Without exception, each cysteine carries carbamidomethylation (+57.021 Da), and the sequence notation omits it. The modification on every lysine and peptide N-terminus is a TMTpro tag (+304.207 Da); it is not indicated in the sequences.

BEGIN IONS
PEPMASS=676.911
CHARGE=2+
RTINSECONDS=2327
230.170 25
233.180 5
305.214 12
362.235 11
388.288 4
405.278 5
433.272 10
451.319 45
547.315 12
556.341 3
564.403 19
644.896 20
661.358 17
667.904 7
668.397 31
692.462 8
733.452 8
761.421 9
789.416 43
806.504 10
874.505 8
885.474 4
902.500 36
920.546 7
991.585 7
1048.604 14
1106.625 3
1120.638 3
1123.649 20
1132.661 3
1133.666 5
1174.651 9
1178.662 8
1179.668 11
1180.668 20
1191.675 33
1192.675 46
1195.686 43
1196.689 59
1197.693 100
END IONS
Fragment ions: y_1 at 451.319, y_2 at 564.403, y_3 at 692.462, y_4 at 806.504, y_5 at 920.546, y_6 at 991.585, b_1 at 362.235, b_2 at 433.272, b_3 at 547.315, b_4 at 661.358, b_5 at 789.416, b_6 at 902.500, b_6-NH3 at 885.474, a_2 at 405.278, a_5 at 761.421, a_6 at 874.505, p-H2O^2 at 667.904, p-NH3^2 at 668.397, tag ion at 305.214
Best hit: GANNQIK
P(correct): 99%
Elemental formula: C46[13C]14H103N13[15N]4O17
Calculated mass: 1351.8069 Da
Matched intensity: 40%
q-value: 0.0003
Precursor neutral mass: 1351.807 Da

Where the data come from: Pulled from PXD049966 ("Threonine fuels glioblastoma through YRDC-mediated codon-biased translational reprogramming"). Sample from Homo sapiens. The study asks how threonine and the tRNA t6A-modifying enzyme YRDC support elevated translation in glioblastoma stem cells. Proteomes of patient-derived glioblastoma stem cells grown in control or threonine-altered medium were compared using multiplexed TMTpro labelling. The digest was prepared with trypsin. Data were collected with HCD fragmentation on Orbitrap Fusion Lumos.